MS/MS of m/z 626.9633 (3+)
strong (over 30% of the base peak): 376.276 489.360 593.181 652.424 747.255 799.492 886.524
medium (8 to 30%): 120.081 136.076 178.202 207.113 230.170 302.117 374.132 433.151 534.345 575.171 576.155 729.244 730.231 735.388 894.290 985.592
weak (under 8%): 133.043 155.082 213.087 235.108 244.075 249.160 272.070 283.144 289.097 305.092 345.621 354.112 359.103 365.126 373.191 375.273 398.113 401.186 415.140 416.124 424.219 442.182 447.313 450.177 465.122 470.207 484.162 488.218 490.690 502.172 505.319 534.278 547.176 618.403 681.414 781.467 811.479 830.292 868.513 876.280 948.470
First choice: QC(+57.02)SGC(+57.02)PGM(+15.99)VSFYIK(+229.16) - 99%
Mods: carbamidomethylation on C2, carbamidomethylation on C5, oxidation on M8 and a TMT 6/10/11-plex tag on K14 | Formula: C78[13C]4H128N19[15N]O24S3 | Mass error: +0.2 ppm | Intensity explained: 79% | Backbone bonds with an ion: 10 of 13 | Source protein: Cystathionine gamma-lyase (Cth, Q8VCN5) | Neutral mass: 1877.868 Da | Order not fixed by the main ion series: Q1-C2, S3-G4, P6-G7
Peak labels: y(1) (376.276), y(2) (489.360), y(3) (652.424), y(4) (799.492), b(5) (593.181), y(5) (886.524), b(7) (747.255), imm(F) (120.081), imm(Y) (136.076), intact tag (230.170), internal PGM(+15.99) (302.117), b(5)-H2O (575.171), b(7)-H2O (729.244), b(4) (433.151), y(6) (985.592), internal SF-CO (207.113), b(8) (894.290), b(5)-NH3 (576.155), b(7)-NH3 (730.231), b(2)-NH3 (272.070), internal PGM(+15.99)V (401.186), internal PGM(+15.99)VS (488.218), internal PG (155.082), b(8)-H2O (876.280), b(3)-NH3 (359.103), b(2) (289.097), b(4)-NH3 (416.124), internal SF (235.108), b(4)-H2O (415.140), imm(C(cam)) (133.043), b(8)-CH4SO (830.292), internal C(+57.02)SG (305.092), y(5)-H2O (868.513), internal C(+57.02)SGC(+57.02) (465.122)

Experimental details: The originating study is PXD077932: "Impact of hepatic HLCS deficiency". Sample from Mus musculus. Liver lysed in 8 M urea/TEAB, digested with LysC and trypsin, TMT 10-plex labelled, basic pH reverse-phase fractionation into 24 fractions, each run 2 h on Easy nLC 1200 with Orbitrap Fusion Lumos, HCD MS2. Sample details: run type: fraction series; material: liver; genotype: Hlcs floxed; time: 24 h fasted; tmt mix: eGFP-injected control and iCre-injected Hlcs liver knockout; fraction: 1. Peptides were produced with trypsin as the protease. Instrument = Orbitrap Fusion Lumos; fragmentation = HCD.